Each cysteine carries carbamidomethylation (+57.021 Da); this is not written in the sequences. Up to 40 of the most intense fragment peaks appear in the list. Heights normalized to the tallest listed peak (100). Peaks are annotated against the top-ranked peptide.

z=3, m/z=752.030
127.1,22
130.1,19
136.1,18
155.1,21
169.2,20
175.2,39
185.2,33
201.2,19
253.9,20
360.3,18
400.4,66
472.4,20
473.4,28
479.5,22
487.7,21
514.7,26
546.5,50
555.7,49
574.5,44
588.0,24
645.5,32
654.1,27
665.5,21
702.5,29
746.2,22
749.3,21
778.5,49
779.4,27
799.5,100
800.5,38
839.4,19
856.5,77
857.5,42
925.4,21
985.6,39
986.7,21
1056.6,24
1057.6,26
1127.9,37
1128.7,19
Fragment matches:
136.1 → Y immonium
175.2 → y1+
360.3 → y3+
400.4 → y8++
473.4 → y4+
574.5 → y5+
645.5 → y6+
665.5 → y14++ or b5+
702.5 → y7+
746.2 → precursor-H2O+++
778.5 → b6+
779.4 → b6+ 13C
799.5 → y8+
800.5 → y8+ 13C
856.5 → y9+
857.5 → y9+ 13C
925.4 → b7+
985.6 → y10+
986.7 → y10+ 13C
1056.6 → y11+
Suggested sequence: TRYDELM(+15.99)TTAAEGPGATLGQR
Estimated confidence: 99%
Theoretical neutral mass: 2253.0696 Da
Matched intensity: 59%
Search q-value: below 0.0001
Source protein: Uncharacterized protein MSMEG_6518/MSMEI_6344 (MSMEG_6518, A0R6E3)
Organism: Mycolicibacterium smegmatis
Observed mass: 2253.068 Da

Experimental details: The sample comes from Mycolicibacterium smegmatis. Sample details: material: whole cells; medium: Middlebrook 7H9; time: mid-exponential phase (OD600 0.8); genotype: wild type. The digest was prepared with trypsin. Instrument used: Orbitrap Fusion. Fragment m/z values are accurate only to about 0.5.